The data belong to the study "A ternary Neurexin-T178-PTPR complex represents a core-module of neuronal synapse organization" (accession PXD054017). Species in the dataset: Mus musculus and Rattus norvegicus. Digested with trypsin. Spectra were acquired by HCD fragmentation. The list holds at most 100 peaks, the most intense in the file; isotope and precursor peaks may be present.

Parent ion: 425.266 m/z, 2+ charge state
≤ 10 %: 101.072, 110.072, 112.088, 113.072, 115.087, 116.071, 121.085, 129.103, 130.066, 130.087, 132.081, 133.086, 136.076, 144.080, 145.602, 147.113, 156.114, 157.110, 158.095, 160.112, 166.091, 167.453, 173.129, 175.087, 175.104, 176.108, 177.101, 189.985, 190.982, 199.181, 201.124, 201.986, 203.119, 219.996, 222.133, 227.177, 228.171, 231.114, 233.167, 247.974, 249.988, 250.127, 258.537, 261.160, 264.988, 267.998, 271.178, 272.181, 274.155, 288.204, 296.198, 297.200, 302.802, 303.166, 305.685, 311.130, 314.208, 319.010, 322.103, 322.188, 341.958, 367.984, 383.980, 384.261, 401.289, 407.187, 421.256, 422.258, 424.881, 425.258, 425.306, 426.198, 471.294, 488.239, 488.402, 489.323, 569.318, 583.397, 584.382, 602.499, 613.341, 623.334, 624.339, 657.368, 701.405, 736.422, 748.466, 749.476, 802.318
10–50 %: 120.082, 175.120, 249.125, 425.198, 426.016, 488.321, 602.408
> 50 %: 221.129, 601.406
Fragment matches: 112.09: imm R-NH3; 120.08: imm F; 121.09: imm F iso1; 157.11: y1-H2O; 158.10: y1-NH3; 173.13: internal LS-CO; 175.12: y1; 199.18: internal IL-CO; 201.12: internal LS; 221.13: a2; 222.13: a2 iso1; 227.18: internal IL; 231.11: b2-H2O; 233.17: internal FL-CO; 249.13: b2; 250.13: b2 iso1; 261.16: internal FL; 271.18: y2-NH3; 272.18: y2-NH3 iso1; 288.20: y2; 296.20: internal LSI-H2O; 297.20: internal LSI-H2O iso1; 314.21: internal LSI; 384.26: y3-NH3; 401.29: y3; 471.29: y4-NH3; 488.32: y4; 489.32: y4 iso1; 583.40: y5-H2O; 584.38: y5-NH3; 601.41: y5; 602.41: y5 iso1
Top candidate: TFLSILR 99%
Modifications: none
Chemical formula: C40H68N10O10
Calculated mass: 848.5120 Da
Matched intensity: 70%
Backbone bonds with an ion: 5 of 6
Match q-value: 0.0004
Stretches of unproven order: T1-F2